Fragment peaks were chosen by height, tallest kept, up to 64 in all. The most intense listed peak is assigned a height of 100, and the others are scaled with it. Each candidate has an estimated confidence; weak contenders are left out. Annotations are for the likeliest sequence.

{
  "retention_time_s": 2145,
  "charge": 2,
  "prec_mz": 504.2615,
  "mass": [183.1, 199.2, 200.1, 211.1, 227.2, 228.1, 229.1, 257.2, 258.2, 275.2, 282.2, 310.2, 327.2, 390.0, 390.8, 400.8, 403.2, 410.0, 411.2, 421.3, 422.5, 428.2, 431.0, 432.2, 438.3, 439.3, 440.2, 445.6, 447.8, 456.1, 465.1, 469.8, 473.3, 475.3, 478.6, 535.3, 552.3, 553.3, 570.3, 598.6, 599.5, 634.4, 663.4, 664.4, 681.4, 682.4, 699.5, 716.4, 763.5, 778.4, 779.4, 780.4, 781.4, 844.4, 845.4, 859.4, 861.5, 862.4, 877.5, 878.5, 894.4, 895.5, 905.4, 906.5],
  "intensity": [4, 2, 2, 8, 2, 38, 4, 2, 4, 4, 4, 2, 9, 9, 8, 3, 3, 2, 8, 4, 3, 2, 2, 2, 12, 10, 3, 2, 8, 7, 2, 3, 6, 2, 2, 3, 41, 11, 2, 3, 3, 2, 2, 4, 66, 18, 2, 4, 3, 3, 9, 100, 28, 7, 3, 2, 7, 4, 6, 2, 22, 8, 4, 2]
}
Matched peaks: y2 275.2 | y3 438.3 | y4 552.3 | y5 681.4 | y6 780.4 | y7 894.4 | y7 2+ 447.8 | b2 228.1 | b3 327.2 | b5 570.3 | b7 861.5 | y2-H2O 257.2 | y2-NH3 258.2 | y3-NH3 421.3 | y4-NH3 535.3 | y5-H2O 663.4 | y5-NH3 664.4 | y6-NH3 763.5 | y7-NH3 877.5 | b2-NH3 211.1 | b3-NH3 310.2 | b6-NH3 716.4 | b7-NH3 844.4 | a2 200.1 | y5 iso1 682.4 | y6 iso1 781.4 | b7-NH3 iso1 845.4 | b7 iso1 862.4 | y7-NH3 iso1 878.5 | y7 iso1 895.5
ID: INVENYQK, probability 99%
PTMs: none
Molecular formula: C44H70N12O15
Error: +0.1 ppm
Bonds covered: 7 of 7
Protein: AB hydrolase-1 domain-containing protein (mhp126, Q601S5)
Protein positions: 69-76
Observed mass: 1006.508 Da

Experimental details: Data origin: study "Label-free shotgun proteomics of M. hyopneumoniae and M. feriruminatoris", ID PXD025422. Organisms in this study: Mesomycoplasma hyopneumoniae 232 and Mycoplasma feriruminatoris. Sample conditions: strain: 232; material: cells; medium: Hayflick medium without glucose with 0.5% sodium pyruvate; time: 48 h growth. Proteolysis: trypsin. Instrument: LTQ Orbitrap Velos, CID. Expect fragment mass errors of up to 0.5 m/z.